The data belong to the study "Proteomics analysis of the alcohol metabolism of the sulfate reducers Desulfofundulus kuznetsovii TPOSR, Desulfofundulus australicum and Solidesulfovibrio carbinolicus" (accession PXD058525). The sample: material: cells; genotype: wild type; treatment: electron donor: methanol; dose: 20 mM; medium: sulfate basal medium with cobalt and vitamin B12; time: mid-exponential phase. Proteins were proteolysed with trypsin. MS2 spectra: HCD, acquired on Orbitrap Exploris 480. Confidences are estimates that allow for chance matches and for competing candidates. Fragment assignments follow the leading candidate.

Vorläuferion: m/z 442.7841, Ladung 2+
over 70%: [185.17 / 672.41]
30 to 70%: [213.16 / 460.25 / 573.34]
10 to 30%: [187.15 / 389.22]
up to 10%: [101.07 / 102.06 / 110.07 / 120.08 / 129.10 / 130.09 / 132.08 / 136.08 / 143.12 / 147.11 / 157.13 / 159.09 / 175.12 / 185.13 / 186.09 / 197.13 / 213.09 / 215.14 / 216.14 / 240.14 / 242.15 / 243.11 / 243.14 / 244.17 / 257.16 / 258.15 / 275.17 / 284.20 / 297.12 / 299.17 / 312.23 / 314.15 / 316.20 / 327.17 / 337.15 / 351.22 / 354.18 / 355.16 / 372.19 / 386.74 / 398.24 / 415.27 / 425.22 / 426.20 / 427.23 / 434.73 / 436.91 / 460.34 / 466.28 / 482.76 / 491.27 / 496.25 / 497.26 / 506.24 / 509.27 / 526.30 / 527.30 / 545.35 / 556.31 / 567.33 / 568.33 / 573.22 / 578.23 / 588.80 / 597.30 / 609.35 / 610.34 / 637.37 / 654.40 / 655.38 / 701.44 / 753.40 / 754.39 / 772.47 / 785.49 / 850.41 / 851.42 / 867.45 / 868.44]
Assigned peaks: y1 +K at 147.11, y2 +Q at 275.17, y3 +N at 389.22, y4 +A at 460.25, y5 +I at 573.34, y6 +V at 672.41, y7 +I at 785.49, b2 +VI at 213.16, b3 +V at 312.23, y1-H2O at 129.10, y1-NH3 at 130.09, y2-H2O at 257.16, y2-NH3 at 258.15, y3-NH3 at 372.19, y5-NH3 at 556.31, y6-NH3 at 655.38, a2 at 185.17, internal IA-CO at 157.13, internal IA at 185.13, internal AN at 186.09, internal NQ at 243.11, internal VIA at 284.20, internal IAN at 299.17, internal ANQ at 314.15, internal VIAN at 398.24, internal IANQ at 427.23, Imm-Q at 101.07
Shortlist:
1. VIVIANQK - 99%
Modified residues: none; Monoisotopic mass: 883.5491 Da; Precursor error: +5.1 ppm; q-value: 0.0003; Order not fixed by the main ion series: none